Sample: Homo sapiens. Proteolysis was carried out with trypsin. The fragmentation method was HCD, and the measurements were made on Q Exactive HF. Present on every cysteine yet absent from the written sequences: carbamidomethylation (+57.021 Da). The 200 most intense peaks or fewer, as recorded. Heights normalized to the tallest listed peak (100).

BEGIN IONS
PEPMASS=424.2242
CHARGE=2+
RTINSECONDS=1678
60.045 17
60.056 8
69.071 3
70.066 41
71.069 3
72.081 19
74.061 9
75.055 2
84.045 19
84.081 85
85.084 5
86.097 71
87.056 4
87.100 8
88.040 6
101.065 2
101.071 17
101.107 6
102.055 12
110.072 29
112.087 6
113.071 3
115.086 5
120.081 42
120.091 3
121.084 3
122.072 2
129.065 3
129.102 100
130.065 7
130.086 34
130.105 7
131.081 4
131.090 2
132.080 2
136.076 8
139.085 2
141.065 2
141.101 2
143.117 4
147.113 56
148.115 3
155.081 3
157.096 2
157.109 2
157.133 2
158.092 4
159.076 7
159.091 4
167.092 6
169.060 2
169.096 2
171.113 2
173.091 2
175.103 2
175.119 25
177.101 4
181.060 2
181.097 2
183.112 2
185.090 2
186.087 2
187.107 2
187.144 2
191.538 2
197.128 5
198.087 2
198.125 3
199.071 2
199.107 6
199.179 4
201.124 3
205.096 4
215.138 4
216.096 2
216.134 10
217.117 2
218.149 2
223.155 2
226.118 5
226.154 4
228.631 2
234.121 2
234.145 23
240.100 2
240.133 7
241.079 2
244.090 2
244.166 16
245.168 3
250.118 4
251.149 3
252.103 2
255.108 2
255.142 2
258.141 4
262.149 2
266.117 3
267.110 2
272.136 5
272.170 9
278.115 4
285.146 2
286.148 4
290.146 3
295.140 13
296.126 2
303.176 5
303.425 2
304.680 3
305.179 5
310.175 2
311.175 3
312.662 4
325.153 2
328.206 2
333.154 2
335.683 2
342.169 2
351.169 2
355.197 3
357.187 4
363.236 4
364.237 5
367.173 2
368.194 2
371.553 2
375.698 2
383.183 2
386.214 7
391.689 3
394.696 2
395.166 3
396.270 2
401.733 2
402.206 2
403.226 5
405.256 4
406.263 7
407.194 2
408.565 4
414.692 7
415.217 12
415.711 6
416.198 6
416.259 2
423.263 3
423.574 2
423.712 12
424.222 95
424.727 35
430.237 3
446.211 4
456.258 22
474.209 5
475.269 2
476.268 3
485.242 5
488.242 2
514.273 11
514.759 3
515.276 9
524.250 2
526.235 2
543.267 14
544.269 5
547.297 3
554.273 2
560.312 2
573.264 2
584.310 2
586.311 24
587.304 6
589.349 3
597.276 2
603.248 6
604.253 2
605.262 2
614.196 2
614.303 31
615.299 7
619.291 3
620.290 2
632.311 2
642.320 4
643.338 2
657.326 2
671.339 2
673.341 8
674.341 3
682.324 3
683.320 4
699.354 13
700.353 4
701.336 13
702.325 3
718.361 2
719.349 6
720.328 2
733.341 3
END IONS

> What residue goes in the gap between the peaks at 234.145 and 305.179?
The difference is 71.034, which corresponds to alanine (A), residue mass 71.037.

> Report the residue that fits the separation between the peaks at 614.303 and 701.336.
The peaks are 87.033 apart, matching serine (S) with residue mass 87.032.

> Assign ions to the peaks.
ion	m/z
immonium S	60.045
immonium E-H2O	84.045
immonium K-NH3	84.081
immonium K-NH3 isotope	85.084
immonium K	101.107
immonium E	102.055
immonium R-NH3	112.087
y1-H2O	129.102
y1-NH3	130.086
y1-H2O isotope	130.105
y1-NH3 isotope	131.090
y1	147.113
y1 isotope	148.115
immonium W	159.091
y2-H2O	216.134
y2-NH3	217.117
y2	234.145
b4^2+	272.136
b2	286.148
y3	305.179
b6-H2O^2+	342.169
b6^2+	351.169
b3	357.187
parent-H2O^2+	415.217
parent-NH3^2+	415.711
parent^2+	424.222
parent^2+ isotope	424.727
b4-NH3	526.235
b4	543.267
b4 isotope	544.269
a5	586.311
b5-NH3	597.276
b5	614.303
a6	673.341
a6 isotope	674.341
b6-H2O	683.320
b6	701.336

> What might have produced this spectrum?
REAWASK, fairly high

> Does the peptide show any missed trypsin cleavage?
The count is 1, after R1.